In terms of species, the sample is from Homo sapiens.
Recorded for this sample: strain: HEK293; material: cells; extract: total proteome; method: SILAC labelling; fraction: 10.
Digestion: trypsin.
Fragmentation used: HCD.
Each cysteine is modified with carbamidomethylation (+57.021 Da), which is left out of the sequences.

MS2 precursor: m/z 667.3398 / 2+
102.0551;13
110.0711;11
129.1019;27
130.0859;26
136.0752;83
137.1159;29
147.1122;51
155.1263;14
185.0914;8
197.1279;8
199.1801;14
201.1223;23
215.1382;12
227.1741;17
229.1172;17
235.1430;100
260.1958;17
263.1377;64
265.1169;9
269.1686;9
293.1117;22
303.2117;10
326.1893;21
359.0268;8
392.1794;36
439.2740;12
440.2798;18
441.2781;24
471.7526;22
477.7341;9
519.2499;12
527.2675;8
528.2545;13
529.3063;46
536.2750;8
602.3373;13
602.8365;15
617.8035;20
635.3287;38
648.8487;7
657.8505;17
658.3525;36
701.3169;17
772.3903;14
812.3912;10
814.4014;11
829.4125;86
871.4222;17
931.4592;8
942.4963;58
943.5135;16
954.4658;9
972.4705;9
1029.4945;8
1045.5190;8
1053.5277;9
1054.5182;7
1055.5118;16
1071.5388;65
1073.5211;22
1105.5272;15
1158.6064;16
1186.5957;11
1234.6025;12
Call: VYELGNEPERK
How sure: 99%
PTMs: none | Theoretical neutral mass: 1332.6674 Da | Share of listed intensity explained: 60% | Source protein: AT-rich interactive domain-containing protein 1B (ARID1B, Q8NFD5) | Organism: Homo sapiens
Peak identities: 102.0551 is imm(E), 129.1019 is y1-H2O, 130.0859 is y1-NH3, 136.0752 is imm(Y), 147.1122 is y1, 235.1430 is a2, 263.1377 is b2, 265.1169 is internal YE-CO, 293.1117 is internal YE, 303.2117 is y2, 392.1794 is b3, 471.7526 is y8(2+), 527.2675 is y9-H2O(2+), 529.3063 is y4, 536.2750 is y9(2+), 617.8035 is y10(2+), 658.3525 is y5, 772.3903 is y6, 812.3912 is y7-NH3, 829.4125 is y7, 942.4963 is y8, 1053.5277 is y9-H2O, 1054.5182 is y9-NH3, 1071.5388 is y9, 1234.6025 is y10